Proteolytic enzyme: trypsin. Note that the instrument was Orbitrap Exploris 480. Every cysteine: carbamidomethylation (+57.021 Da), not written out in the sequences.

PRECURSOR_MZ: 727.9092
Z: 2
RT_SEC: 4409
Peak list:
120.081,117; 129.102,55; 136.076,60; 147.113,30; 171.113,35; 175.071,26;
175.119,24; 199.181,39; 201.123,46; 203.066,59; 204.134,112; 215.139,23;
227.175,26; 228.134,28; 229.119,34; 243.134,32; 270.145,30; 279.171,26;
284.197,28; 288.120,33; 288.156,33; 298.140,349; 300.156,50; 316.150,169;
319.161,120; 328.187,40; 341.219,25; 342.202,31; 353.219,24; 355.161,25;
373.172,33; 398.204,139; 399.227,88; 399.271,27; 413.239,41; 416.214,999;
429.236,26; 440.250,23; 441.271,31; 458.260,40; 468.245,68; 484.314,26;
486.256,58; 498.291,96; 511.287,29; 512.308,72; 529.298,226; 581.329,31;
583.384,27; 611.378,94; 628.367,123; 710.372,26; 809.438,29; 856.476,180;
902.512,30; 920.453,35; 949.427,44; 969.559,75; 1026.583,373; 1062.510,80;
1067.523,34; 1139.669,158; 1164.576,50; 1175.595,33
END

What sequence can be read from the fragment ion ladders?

The 2+ precursor at m/z 727.9092 corresponds to a neutral mass of 1453.804 Da.

y ions in order from the C-terminus, measured from water plus a proton (19.018):
y1 147.113: +128.095 = K
y2 204.134: +57.021 = G
y3 319.161: +115.027 = tentatively D
y4 416.214: +97.053 = P
y5 529.298: +113.084 = L/I
y6 628.367: +99.069 = V
y8 856.476: +228.109 = perhaps D + L/I, or E + V, or M + P (order unknown)
y9 969.559: +113.083 = L/I
y10 1026.583: +57.024 = G
y11 1139.669: +113.086 = L/I
Intact peptide (MH+) less the final y ion: 315.14 = an unassigned stretch

b ladder, starting at 1.007 for a proton, read from the N-terminus:
b2 203.066: +202.059 = perhaps A + M, or D + S (order unknown)
b3 316.150: +113.084 = L/I
b4 429.236: +113.086 = L/I
b5 486.256: +57.020 = G

Combined: [202.059]LLGL[228.109]VLP[115.027]GK. These steps give only the mass of each gap. L is written for L/I.

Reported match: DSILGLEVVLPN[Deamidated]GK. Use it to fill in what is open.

- DS: calculated 202.059, observed 202.059
- EV: calculated 228.111, observed 228.109
- N[Deamidated]: calculated 115.027, observed 115.027
Calculated mass 1453.803 Da; observed 1453.804 Da.

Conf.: 0.99
Explained peaks: 147.113 [y1 +K], 204.134 [y2 +G], 319.161 [y3 +N[Deamidated]], 416.214 [y4 +P], 529.298 [y5 +L], 628.367 [y6 +V], 856.476 [y8 +EV], 969.559 [y9 +L], 1026.583 [y10 +G], 1139.669 [y11 +L], 203.066 [b2 +DS], 316.150 [b3 +I], 429.236 [b4 +L], 486.256 [b5 +G], 129.102 [y1-H2O], 398.204 [y4-H2O], 298.140 [b3-H2O], 468.245 [b5-H2O], 581.329 [b6-H2O], 710.372 [b7-H2O], 809.438 [b8-H2O], 175.071 [a2], 288.156 [a3], 458.260 [a5], 171.113 [int LG], 199.181 [int IL-CO], 201.123 [int SI], 215.139 [int LE-CO], 227.175 [int IL], 229.119 [int EV], 243.134 [int LE], 284.197 [int ILG], 300.156 [int GLE], 328.187 [int EVV], 342.202 [int LEV], 413.239 [int LGLE], 441.271 [int LEVV]